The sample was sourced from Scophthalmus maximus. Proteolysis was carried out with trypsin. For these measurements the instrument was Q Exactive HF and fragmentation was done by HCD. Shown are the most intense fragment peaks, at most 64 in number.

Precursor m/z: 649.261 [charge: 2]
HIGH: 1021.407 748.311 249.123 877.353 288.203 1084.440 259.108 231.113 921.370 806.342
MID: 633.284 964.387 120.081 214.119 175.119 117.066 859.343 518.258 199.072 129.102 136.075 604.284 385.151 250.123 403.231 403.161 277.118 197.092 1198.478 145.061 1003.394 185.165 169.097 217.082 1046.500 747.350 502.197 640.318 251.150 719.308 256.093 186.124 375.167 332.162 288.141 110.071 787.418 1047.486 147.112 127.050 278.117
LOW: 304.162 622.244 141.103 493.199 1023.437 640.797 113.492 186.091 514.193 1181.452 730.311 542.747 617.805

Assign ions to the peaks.
175.119	y1
288.203	y2
403.231	y3
518.258	y4
633.284	y5
748.311	y6
877.353	y7
964.387	y8
1021.407	y9
277.118	b2
859.343	y7-H2O
1003.394	y9-H2O
502.197	y9-H2O(2+)
259.108	b2-H2O
403.161	b4-H2O
249.123	a2
117.066	int. GS-CO
127.050	int. GS-H2O
145.061	int. GS
199.072	int. SE-H2O
217.082	int. SE
120.081	immonium F

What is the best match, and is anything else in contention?
EFGSEDDDDLR
Reliability: high